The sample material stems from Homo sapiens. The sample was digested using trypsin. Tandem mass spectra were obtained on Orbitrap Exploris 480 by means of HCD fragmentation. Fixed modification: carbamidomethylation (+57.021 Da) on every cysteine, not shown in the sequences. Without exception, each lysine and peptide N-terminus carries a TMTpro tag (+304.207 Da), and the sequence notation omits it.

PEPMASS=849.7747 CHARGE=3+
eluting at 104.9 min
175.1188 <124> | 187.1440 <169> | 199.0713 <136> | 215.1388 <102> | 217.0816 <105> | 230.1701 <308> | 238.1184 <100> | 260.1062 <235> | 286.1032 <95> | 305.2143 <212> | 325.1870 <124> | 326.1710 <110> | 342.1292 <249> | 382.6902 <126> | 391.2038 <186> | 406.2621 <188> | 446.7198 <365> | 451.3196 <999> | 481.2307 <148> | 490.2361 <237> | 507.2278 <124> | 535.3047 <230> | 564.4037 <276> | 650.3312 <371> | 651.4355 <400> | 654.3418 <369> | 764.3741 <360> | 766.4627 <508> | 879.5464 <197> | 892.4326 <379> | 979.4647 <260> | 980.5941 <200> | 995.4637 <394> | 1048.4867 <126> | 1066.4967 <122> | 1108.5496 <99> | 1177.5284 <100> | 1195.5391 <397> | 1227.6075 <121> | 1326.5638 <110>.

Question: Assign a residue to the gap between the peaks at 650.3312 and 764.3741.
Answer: For a gap of 114.0429, the match is asparagine (N), with residue mass 114.0429.

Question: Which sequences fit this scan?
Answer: TEDNQSSEMQLTIDSLK [high, 99%]

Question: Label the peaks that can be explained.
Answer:
187.1440,internal-LT-CO
199.0713,internal-SE-H2O
215.1388,internal-LT
217.0816,internal-SE
260.1062,internal-MQ
305.2143,intact tag
406.2621,b1
451.3196,y1
535.3047,b2
564.4037,y2
650.3312,b3
651.4355,y3
764.3741,b4
766.4627,y4
879.5464,y5
892.4326,b5
979.4647,b6
980.5941,y6
1048.4867,b7-H2O
1066.4967,b7
1177.5284,b8-H2O
1195.5391,b8

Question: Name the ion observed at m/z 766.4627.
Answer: Assignment for m/z 766.4627: y4, i.e. the last 4 residues (DSLK), charge 1+.